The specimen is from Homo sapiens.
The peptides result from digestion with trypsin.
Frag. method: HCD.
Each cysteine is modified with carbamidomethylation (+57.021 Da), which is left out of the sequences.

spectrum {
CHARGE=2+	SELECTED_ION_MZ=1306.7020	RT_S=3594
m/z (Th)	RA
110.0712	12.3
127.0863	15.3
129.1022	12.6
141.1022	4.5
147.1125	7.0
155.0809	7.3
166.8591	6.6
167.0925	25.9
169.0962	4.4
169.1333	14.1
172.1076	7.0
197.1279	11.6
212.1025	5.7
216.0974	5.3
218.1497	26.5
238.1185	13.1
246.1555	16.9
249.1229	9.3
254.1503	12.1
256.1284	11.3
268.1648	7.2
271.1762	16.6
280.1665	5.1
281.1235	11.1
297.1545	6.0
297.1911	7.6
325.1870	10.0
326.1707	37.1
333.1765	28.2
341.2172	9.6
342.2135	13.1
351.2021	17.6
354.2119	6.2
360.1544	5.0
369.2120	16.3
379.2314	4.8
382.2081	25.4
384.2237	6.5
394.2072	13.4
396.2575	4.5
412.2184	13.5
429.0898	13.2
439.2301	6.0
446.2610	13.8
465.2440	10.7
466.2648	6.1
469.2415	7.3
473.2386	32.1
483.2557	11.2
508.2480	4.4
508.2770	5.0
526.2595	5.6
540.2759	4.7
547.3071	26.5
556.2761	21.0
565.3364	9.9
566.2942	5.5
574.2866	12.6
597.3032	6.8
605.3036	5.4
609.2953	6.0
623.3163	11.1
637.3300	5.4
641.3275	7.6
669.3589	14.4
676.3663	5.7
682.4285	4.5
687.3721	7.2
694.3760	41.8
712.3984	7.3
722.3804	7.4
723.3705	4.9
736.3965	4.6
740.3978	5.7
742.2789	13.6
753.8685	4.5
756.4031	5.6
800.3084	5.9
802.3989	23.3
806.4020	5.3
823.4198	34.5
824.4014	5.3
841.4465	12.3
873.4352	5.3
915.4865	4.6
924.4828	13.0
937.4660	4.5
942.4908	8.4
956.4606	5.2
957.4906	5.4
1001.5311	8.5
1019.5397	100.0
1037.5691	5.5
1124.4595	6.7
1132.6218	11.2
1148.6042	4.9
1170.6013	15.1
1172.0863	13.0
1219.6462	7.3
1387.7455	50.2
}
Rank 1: [Carbamyl]-VKASGPGLNTTGVPASLPVEFTIDAK
Probability: 98%
Modifications: carbamylation on the N-terminus | Molecular formula: C116H190N30O38 | Calculated monoisotopic mass: 2611.3857 Da | Share of listed intensity explained: 55% | Backbone bonds with an ion: 13 of 25 | Observed mass: 2611.389 Da | Order not shown by the fragments: V1-K2, S4-V13, P14-A15, P18-V19
Matched peaks: y_1 147.1125, y_2 218.1497, y_3 333.1765, y_4 446.2610, y_5 547.3071, y_6 694.3760, y_7 823.4198, y_9 1019.5397, y_10 1132.6218, y_11 1219.6462, y_13 1387.7455, b_2 271.1762, b_3 342.2135, y_1-H2O 129.1022, y_6-H2O 676.3663, y_9-H2O 1001.5311, b_2-NH3 254.1503, b_3-NH3 325.1870, b_4-NH3 412.2184, b_5-NH3 469.2415, b_6-NH3 566.2942, b_7-NH3 623.3163, b_8-NH3 736.3965, internal GPG 212.1025, internal ASG 216.0974, internal PAS-H2O 238.1185, internal PAS 256.1284, internal PGL 268.1648, internal PVE 326.1707, internal PASL 369.2120, internal PGLN 382.2081, internal PASLP 466.2648, internal PVEF 473.2386, internal PGLNT 483.2557, internal PASLPV 565.3364, internal PVEFT 574.2866, internal PVEFTI 687.3721